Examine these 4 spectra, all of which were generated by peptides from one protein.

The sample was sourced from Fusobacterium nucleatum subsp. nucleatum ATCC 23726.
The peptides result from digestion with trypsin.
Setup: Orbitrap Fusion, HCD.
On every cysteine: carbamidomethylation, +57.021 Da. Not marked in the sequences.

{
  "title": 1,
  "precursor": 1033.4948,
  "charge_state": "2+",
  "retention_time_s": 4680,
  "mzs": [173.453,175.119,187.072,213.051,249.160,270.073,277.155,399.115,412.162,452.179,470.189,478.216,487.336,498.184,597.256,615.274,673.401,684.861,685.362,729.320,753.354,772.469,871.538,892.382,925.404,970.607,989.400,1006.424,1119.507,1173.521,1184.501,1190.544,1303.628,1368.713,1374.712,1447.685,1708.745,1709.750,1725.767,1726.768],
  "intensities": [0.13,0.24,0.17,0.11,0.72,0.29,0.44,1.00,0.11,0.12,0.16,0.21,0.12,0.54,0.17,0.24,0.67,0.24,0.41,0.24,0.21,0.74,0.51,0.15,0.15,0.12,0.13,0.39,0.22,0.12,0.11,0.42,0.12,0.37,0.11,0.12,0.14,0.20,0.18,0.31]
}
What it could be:
1) YLLDNGSIAINYNHSEDK - confident
Interpreted peaks:
a2	249.160
b2	277.155
y4	478.216
y5	615.274
y6	729.320
y7	892.382
y8-NH3	989.400
y8	1006.424
y9	1119.507
y10-NH3	1173.521
y10	1190.544
y11	1303.628
y13	1447.685

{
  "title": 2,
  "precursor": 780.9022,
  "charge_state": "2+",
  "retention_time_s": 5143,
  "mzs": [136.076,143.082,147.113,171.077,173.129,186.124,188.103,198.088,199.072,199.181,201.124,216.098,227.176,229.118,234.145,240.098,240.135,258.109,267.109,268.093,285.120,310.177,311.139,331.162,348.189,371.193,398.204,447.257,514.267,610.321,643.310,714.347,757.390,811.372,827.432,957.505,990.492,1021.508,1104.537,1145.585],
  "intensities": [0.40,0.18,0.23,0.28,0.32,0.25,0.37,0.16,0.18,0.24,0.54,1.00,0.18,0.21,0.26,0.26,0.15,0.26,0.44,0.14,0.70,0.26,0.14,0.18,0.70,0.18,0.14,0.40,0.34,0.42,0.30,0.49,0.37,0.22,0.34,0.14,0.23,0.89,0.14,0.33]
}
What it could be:
1) NTSISTSIFYVNSK - confident
Interpreted peaks:
imm. Y	136.076
y1	147.113
int. SI-CO	173.129
a2	188.103
b2-H2O	198.088
b2-NH3	199.072
int. SI	201.124
b2	216.098
y2	234.145
b3-H2O	285.120
int. FY	311.139
y3-NH3	331.162
y3	348.189
b4-H2O	398.204
y4	447.257
y5	610.321
y6	757.390
y8	957.505
y10	1145.585

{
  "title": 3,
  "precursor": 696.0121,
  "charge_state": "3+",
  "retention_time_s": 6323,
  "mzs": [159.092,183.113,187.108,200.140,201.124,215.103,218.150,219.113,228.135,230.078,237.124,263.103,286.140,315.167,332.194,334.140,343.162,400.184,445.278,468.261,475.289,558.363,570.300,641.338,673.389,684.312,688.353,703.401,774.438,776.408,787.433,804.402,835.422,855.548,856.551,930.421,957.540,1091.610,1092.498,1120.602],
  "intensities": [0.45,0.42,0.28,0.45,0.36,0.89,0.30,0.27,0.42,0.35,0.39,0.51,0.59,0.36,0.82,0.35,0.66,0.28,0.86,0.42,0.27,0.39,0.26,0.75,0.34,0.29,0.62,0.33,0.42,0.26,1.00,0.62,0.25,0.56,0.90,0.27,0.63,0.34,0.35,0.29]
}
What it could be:
1) QVGSWSGYTYGINDIINAK - confident
Interpreted peaks:
imm. W	159.092
a2	200.140
y2-NH3	201.124
y2	218.150
b2	228.135
y3-NH3	315.167
y3	332.194
int. IND	343.162
int. GIND	400.184
y4	445.278
y5	558.363
y6	673.389
b7-H2O	684.312
y7	787.433
y9	957.540
y10	1120.602

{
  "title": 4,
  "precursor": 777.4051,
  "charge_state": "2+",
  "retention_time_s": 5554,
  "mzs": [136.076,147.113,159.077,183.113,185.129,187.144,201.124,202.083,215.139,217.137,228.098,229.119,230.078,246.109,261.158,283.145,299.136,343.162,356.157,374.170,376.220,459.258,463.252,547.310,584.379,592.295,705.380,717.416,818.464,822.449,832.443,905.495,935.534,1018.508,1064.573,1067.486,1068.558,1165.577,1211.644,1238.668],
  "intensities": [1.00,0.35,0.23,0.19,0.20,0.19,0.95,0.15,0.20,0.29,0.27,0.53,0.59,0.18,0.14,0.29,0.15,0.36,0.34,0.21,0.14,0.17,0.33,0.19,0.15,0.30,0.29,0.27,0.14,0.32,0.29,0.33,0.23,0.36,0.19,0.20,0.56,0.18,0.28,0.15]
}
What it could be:
1) NDIFEIGLRDAYK - confident
Interpreted peaks:
imm. Y	136.076
y1	147.113
a2	202.083
b2	230.078
b3	343.162
y7	822.449
y8	935.534
y9	1064.573
y10	1211.644
Likely co-fragmented peptide: TGSAGIYSIIESGATK/2 at m/z 777.91, with b2 159.077, b3 246.109, b5 374.170, y4 376.220, y5 463.252, y6 592.295, y7 705.380, y8 818.464, y9 905.495, y10 1068.558, y12 1238.668

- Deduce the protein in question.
  TonB-dependent receptor plug domain protein (HMPREF0397_0113, D5RA78).

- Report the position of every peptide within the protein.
  YLLDNGSIAINYNHSEDK (225-242), QVGSWSGYTYGINDIINAK (260-278), NDIFEIGLRDAYK (458-470), NTSISTSIFYVNSK (471-484).

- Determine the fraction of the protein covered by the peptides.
  The peptides include 64 of the 657 residues of the protein (10%).